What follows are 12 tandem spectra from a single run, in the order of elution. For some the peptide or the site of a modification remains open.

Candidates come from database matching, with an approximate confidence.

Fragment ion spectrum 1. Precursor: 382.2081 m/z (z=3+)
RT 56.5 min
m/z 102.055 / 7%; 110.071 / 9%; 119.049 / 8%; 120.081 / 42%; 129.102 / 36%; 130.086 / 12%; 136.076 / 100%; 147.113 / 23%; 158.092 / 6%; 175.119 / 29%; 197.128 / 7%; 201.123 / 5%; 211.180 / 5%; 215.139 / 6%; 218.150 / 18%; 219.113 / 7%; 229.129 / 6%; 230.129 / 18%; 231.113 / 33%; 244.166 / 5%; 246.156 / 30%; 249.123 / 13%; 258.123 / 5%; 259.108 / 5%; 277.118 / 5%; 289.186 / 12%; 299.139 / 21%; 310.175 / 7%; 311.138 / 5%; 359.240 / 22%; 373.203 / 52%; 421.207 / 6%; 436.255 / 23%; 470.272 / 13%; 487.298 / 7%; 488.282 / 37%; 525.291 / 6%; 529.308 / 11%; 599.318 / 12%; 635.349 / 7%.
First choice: VKLDYSQYK picked at isotope +1 60%
Explained peaks:
147.11 y1
310.18 y2
129.10 y1-18
130.09 y1-17
421.21 y3-17
136.08 Y immonium

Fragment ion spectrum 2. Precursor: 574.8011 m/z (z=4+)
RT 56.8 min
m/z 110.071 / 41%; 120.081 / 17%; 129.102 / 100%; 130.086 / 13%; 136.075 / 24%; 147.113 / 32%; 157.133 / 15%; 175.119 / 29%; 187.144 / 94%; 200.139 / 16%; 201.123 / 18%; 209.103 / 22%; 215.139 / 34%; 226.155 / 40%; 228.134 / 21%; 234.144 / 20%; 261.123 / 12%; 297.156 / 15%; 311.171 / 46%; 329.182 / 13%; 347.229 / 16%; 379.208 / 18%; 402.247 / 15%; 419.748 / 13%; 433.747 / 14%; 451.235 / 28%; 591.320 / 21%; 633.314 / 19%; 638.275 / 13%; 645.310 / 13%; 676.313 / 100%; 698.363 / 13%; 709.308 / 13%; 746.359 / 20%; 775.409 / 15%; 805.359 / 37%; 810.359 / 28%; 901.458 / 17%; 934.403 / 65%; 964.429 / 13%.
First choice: HAAVKPYVVTDVDPKPTS[+27.9949]ESK 20%; HAAVKPYVVTDVDPKPT[+27.9949]SESK 20%
Localization is not certain.
Explained peaks (first sequence):
147.11 y1
234.14 y2
676.31 y6
901.46 y8
451.24 y8(2+)
209.10 b2
379.21 b4
433.75 b8(2+)
591.32 b11(2+)
698.36 b13(2+)
129.10 y1-18
130.09 y1-17
110.07 H immonium
136.08 Y immonium

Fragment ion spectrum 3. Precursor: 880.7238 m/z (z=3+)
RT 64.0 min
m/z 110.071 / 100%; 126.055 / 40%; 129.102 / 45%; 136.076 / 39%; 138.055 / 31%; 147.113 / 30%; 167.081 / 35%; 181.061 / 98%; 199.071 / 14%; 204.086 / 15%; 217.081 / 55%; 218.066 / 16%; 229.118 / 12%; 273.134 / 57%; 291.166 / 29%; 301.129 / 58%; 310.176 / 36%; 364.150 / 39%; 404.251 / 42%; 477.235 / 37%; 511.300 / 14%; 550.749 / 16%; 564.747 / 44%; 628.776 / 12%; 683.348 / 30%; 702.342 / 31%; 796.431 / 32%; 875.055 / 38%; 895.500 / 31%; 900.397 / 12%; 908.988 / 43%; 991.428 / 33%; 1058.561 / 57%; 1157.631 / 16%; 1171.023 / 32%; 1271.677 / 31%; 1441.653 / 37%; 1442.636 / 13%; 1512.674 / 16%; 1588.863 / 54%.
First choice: HYDSGVQFGHAGASANAESETAE[+14.0157]YK 15%; HYDSGVQFGHAGASANAESE[+14.0157]TAEYK 15%
Localization is not certain.
Explained peaks (first sequence):
147.11 y1
310.18 y2
1441.65 y14
1512.67 y15
301.13 b2
991.43 b9
564.75 b10(2+)
628.78 b12(2+)
900.40 b18(2+)
129.10 y1-18
273.13 a2
875.06 precursor-17(3+)
110.07 H immonium
136.08 Y immonium

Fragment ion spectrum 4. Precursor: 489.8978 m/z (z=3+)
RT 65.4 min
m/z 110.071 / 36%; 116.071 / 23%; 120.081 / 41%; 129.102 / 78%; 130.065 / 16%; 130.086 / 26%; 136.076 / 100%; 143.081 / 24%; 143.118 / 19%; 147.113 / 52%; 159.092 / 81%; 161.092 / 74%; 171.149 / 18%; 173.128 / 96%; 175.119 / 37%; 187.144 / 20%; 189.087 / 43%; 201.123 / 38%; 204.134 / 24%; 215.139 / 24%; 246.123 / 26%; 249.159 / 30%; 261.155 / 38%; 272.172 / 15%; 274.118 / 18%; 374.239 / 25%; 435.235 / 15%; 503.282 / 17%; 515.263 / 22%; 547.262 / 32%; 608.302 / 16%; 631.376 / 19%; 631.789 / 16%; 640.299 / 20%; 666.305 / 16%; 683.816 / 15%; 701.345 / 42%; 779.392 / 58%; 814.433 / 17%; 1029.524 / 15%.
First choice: unassigned

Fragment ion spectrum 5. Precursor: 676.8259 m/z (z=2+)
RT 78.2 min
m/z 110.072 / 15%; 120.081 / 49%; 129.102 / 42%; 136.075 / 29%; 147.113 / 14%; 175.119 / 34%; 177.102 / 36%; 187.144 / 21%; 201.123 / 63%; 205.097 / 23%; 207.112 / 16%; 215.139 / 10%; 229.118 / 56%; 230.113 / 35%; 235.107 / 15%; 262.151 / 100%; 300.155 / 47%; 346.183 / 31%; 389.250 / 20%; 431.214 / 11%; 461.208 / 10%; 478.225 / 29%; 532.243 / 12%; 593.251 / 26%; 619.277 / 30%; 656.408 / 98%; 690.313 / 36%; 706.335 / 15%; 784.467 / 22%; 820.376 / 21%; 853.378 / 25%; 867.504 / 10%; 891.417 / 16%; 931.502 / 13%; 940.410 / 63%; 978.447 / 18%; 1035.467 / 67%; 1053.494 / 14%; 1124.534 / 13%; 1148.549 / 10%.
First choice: GFIGSANIDTN[+0.9840]SR 98%
Molecular formula: C56H89N17O22 | Stretches of unproven order: G1-F2, T10-N11
Explained peaks:
175.12 y1
262.15 y2
478.23 y4
593.25 y5
706.34 y6
820.38 y7
891.42 y8
978.45 y9
1035.47 y10
1148.55 y11
205.10 b2
177.10 a2
120.08 F immonium

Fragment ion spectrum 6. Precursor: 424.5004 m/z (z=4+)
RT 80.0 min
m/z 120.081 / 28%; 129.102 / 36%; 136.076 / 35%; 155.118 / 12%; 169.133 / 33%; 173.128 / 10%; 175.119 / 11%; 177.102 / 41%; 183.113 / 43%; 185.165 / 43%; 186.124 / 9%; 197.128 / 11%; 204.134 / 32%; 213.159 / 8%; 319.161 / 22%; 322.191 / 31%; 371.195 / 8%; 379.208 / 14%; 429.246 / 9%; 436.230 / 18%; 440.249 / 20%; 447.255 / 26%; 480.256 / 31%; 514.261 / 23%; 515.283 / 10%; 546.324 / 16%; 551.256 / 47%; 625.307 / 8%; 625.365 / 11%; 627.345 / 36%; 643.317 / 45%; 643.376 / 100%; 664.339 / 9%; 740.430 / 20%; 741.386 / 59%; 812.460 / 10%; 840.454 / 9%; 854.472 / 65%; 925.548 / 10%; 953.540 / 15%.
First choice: VLIREDLNVPVKDGK 90%
Molecular formula: C75H131N21O23 | Stretches of unproven order: V1-L2, I3-N8, G14-K15
Explained peaks:
204.13 y2
319.16 y3
447.26 y4
546.32 y5
643.38 y6
322.19 y6(2+)
213.16 b2
953.54 b8
129.10 y1-18
186.12 y2-18
429.25 y4-18
625.37 y6-18
185.17 a2
925.55 a8
440.25 int(PVKD)
514.26 int(IRED)

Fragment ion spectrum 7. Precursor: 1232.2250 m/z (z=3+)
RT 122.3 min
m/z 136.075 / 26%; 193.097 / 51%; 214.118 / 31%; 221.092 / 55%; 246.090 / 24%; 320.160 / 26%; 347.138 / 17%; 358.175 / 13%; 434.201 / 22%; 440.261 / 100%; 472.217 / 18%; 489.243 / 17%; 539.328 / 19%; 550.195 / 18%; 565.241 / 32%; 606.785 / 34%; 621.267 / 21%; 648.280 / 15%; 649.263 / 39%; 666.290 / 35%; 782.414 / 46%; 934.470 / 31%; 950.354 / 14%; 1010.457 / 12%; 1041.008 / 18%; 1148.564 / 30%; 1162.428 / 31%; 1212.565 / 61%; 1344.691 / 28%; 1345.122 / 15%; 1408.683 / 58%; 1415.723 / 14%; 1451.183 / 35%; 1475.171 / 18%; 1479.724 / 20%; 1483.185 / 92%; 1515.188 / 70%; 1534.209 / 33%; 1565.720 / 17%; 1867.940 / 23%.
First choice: unidentified

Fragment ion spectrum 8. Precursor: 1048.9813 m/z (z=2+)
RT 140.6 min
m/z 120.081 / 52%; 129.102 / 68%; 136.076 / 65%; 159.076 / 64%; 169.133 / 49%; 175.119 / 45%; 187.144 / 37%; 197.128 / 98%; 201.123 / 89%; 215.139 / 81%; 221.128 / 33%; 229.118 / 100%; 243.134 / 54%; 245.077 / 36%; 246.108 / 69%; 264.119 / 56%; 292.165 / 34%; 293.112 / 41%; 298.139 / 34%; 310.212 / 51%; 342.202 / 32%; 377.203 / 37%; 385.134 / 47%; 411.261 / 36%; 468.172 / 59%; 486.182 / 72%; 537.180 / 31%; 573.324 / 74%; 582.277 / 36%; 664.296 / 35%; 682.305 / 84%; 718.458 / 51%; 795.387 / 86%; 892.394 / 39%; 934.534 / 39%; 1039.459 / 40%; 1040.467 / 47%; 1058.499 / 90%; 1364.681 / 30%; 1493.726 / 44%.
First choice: ELLDEYEFPGDDTPIVTGS 90%
Molecular formula: C93H137N19O36 | Stretches of unproven order: E1-L2, L3-E7, P9-T13, P14-V16, T17-S19
Explained peaks:
264.12 y3
573.32 y6
1058.50 y11
243.13 b2
892.39 b7
1039.46 b8
246.11 y3-18
582.28 b5-18
215.14 a2
1040.47 precursor-17(2+)
310.21 int(PIV)
342.20 int(LLD)
385.13 int(PGDD)
411.26 int(TPIV)
486.18 int(PGDDT)
537.18 int(DEYE)
120.08 F immonium
136.08 Y immonium

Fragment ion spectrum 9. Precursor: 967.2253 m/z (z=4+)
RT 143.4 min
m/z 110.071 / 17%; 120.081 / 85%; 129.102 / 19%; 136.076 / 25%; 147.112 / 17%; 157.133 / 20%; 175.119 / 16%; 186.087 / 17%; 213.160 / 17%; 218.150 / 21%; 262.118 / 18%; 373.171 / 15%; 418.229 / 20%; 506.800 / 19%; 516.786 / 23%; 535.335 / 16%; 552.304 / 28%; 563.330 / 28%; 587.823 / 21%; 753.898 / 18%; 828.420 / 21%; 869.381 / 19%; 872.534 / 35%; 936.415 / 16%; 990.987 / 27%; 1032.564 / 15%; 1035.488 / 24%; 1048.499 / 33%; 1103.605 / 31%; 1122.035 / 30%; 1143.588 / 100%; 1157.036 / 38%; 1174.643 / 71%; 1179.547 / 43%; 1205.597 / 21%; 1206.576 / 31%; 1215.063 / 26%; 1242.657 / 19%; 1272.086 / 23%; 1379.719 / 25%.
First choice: AIQLHPLVC[+57.0215]AAFNADFDGDQMAVHVPLSDEAIAEAK picked at isotope +2 90%
Molecular formula: C170H263N45O54S2 | Stretches of unproven order: A1-H5, P6-V8, G18-V23, P26-I32, A33-E34
Explained peaks:
147.11 y1
218.15 y2
418.23 y4
1143.59 y11
1242.66 y12
1379.72 y13
990.99 y19(2+)
1048.50 y20(2+)
1122.04 y21(2+)
1179.55 y22(2+)
1215.06 y23(2+)
1272.09 y24(2+)
563.33 b5
872.53 b8
1032.56 b9
516.79 b9(2+)
1103.61 b10
552.30 b10(2+)
1174.64 b11
587.82 b11(2+)
753.90 b14(2+)
129.10 y1-18
157.13 a2
535.34 a5
186.09 int(NA)
213.16 int(LV)
262.12 int(FN)
110.07 H immonium
120.08 F immonium

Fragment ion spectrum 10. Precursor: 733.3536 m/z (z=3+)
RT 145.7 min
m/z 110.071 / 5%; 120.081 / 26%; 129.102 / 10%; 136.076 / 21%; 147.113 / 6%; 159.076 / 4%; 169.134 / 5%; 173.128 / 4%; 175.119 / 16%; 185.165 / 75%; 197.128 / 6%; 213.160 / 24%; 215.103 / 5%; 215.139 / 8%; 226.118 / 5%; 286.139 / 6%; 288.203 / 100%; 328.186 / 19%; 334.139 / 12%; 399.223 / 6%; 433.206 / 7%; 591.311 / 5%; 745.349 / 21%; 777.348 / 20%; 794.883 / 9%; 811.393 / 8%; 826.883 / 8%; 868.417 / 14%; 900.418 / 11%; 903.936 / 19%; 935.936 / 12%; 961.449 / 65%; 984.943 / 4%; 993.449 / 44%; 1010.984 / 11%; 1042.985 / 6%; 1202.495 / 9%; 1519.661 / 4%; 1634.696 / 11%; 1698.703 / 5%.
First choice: IVDAFVPLSEM[+15.9949]FGYSTDLR with a sodium ion in place of a proton (+21.982 Da); the site is not settled 90%
Explained peaks:
175.12 y1
288.20 y2
591.31 y5
811.39 y7
777.35 y13(2+)
826.88 y14(2+)
900.42 y15(2+)
935.94 y16(2+)
993.45 y17(2+)
1042.99 y18(2+)
213.16 b2
328.19 b3
399.22 b4
745.35 y13-64(2+)
794.88 y14-64(2+)
868.42 y15-64(2+)
903.94 y16-64(2+)
961.45 y17-64(2+)
984.94 y17-17(2+)
1010.98 y18-64(2+)
185.17 a2
169.13 int(VP-28)
197.13 int(VP)
215.10 int(VD)
286.14 int(VDA)
334.14 int(DAF)
433.21 int(VDAF)
120.08 F immonium
136.08 Y immonium

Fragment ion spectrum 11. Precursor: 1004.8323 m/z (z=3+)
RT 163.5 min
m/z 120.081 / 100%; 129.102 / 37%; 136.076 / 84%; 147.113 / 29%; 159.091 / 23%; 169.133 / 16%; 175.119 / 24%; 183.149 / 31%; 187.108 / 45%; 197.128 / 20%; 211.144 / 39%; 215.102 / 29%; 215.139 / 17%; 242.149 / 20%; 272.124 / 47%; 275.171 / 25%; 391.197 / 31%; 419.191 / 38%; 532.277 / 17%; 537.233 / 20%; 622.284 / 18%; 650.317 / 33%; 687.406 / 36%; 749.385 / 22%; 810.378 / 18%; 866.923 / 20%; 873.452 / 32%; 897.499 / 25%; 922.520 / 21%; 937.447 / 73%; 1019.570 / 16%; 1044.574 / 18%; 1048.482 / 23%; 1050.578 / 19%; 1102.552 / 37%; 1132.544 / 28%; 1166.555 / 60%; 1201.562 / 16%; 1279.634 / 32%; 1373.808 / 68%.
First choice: DVGFIDDLKEPFENLLTQGMVLM[+15.9949]DGAK picked at isotope +1 99%
Molecular formula: C133H211N31O44S2 | Stretches of unproven order: D1-V2, D6-E10, P11-N14, T17-Q18, G19-M20, M23-D24, G25-A26
Explained peaks:
147.11 y1
275.17 y3
537.23 y5
650.32 y6
749.39 y7
937.45 y9
1166.56 y11
1279.63 y12
215.10 b2
272.12 b3
419.19 b4
532.28 b5
1132.54 b10
810.38 b14(2+)
866.92 b15(2+)
129.10 y1-18
873.45 y9-64
1048.48 y10-17
1102.55 y11-64
187.11 a2
391.20 a4
197.13 int(LT-18)
215.14 int(LT)
120.08 F immonium

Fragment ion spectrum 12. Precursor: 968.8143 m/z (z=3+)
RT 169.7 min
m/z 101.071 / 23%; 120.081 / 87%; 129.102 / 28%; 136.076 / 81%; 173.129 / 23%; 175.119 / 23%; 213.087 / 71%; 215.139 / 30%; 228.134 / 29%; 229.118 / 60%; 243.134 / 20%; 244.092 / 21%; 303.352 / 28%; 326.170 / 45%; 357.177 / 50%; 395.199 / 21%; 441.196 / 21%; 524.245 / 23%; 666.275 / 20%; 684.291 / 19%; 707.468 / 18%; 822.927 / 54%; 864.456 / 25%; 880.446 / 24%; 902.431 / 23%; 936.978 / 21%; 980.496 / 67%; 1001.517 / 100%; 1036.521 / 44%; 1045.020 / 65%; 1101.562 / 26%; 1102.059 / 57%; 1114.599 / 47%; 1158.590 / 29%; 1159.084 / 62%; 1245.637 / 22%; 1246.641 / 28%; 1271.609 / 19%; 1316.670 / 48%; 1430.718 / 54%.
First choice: ETLDQNIESIDTLNAMIHNLLEYGR picked at isotope +2 95%
Molecular formula: C124H200N34O44S | Stretches of unproven order: E1-Q5, T12-L13, N19-L21, Y23-G24
Explained peaks:
175.12 y1
395.20 y3
524.25 y4
864.46 y7
1001.52 y8
1114.60 y9
1245.64 y10
1316.67 y11
1430.72 y12
822.93 y14(2+)
880.45 y15(2+)
936.98 y16(2+)
980.50 y17(2+)
1045.02 y18(2+)
1101.56 y19(2+)
1158.59 y20(2+)
1271.61 y22-17(2+)
213.09 b2-18
326.17 b3-18
441.20 b4-18
215.14 int(TL)
228.13 int(NI)
229.12 int(LD)
243.13 int(IE)
244.09 int(DQ)
357.18 int(LDQ)
101.07 Q immonium
136.08 Y immonium
1102.06 y19(2+) iso1
1159.08 y20(2+) iso1
1246.64 y10 iso1

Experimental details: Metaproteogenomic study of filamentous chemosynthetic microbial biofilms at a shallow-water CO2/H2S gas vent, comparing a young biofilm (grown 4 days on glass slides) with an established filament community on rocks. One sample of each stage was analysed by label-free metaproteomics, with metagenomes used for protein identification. Recorded for this sample: organism: microbial mat metagenome (Epsilon- and Gammaproteobacteria); material: filamentous microbial biofilm; setting: shallow-water marine gas vent, about 3 m depth; extract: total protein, Laemmli buffer and urea, in-gel trypsin digest; method: label-free nanoLC-MS/MS, C18, Q Exactive HF, data-dependent acquisition. Digested with trypsin.